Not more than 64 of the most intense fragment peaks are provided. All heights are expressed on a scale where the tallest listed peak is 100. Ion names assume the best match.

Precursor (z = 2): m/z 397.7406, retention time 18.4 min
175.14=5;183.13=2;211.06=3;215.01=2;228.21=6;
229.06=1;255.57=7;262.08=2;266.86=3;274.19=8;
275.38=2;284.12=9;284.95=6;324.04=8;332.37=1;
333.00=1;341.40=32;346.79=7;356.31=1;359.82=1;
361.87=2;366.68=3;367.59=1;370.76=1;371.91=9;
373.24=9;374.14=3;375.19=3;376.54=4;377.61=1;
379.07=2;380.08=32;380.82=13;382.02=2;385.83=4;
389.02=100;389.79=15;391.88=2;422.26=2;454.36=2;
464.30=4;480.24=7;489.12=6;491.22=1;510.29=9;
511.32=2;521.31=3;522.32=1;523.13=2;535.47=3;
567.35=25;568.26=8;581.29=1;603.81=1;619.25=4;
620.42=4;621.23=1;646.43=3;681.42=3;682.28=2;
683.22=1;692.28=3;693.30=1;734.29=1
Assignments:
175.14  y1
211.06  b2-NH3
228.21  b2
274.19  y2
284.12  y5++
341.40  y6++
373.24  y3
389.02  precursor-H2O++
510.29  y4
511.32  y4 isotope
521.31  b5
522.32  b5 isotope
567.35  y5
568.26  y5 isotope
681.42  y6
Peptide: LNGHVVR
Match probability: 0.99
Modified residues: none
Precursor mass error: +13.5 ppm
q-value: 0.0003

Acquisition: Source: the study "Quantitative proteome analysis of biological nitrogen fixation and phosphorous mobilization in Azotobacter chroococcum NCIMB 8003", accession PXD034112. The sample: organism: Azotobacter chroococcum; strain: NCIMB 8003; material: cells. Enzyme used for proteolysis: trypsin. The instrument was Orbitrap Fusion, and the fragmentation method was CID. Fragment m/z values are accurate only to about 0.5.